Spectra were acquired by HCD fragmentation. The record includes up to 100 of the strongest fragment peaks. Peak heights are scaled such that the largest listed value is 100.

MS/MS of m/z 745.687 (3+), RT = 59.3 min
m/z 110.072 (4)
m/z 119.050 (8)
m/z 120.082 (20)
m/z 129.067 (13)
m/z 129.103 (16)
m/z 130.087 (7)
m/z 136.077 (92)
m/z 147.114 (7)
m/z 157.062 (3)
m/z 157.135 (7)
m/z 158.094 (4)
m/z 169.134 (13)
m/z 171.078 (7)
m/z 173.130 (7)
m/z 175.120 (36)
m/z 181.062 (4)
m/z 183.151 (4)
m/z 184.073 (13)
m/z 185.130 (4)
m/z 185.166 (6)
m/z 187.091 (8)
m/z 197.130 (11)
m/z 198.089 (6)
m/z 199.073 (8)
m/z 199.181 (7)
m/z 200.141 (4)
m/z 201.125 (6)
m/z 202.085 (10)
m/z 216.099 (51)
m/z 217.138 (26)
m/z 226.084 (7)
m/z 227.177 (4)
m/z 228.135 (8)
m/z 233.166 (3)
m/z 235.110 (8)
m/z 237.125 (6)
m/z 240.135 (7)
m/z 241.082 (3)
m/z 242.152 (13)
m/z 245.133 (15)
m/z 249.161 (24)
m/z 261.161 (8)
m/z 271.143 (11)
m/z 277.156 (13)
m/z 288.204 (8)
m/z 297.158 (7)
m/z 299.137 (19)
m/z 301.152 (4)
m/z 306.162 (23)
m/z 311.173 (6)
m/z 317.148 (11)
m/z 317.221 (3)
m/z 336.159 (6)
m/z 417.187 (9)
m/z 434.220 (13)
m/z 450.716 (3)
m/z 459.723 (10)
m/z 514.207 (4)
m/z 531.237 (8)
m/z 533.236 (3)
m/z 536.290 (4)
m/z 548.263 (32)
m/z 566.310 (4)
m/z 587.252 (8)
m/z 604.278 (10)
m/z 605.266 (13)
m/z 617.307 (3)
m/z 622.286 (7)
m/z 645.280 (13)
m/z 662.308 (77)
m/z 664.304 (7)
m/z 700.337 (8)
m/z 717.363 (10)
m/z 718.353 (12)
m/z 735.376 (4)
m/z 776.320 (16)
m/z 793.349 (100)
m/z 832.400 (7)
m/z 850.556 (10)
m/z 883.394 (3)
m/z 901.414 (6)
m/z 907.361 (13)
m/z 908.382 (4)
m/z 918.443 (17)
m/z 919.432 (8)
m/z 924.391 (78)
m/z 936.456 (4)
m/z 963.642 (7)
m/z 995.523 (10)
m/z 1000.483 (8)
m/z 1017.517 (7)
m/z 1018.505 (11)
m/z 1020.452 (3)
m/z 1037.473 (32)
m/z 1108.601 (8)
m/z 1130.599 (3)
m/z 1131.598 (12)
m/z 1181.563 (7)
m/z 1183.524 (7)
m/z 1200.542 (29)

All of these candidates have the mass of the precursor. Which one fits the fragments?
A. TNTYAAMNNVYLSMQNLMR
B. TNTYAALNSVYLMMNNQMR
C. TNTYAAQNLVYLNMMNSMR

Choice B, TNTYAALNSVYLMMNNQMR.

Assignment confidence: 99%
Peak annotations:
  136.077 immonium Y
  157.135 internal-AL-CO
  158.094 y1-NH3
  175.120 y1
  184.073 internal-NS-H2O
  185.130 internal-AL
  198.089 b2-H2O
  199.073 b2-NH3
  200.141 internal-LN-CO
  202.085 internal-NS
  216.099 b2
  217.138 internal-LM-CO
  228.135 internal-LN
  235.110 internal-YA
  245.133 internal-LM
  249.161 internal-YL-CO
  277.156 internal-YL
  299.137 b3-H2O
  301.152 internal-NSV
  306.162 y2
  317.148 b3
  336.159 internal-TYA
  434.220 y3
  531.237 y4-NH3
  533.236 b5-H2O
  548.263 y4
  604.278 b6-H2O
  605.266 b6-NH3
  622.286 b6
  645.280 y5-NH3
  662.308 y5
  717.363 b7-H2O
  735.376 b7
  776.320 y6-NH3
  793.349 y6
  907.361 y7-NH3
  918.443 b9-H2O
  924.391 y7
  936.456 b9
  1017.517 b10-H2O
  1020.452 y8-NH3
  1037.473 y8
  1181.563 b11-NH3
  1183.524 y9-NH3
  1200.542 y9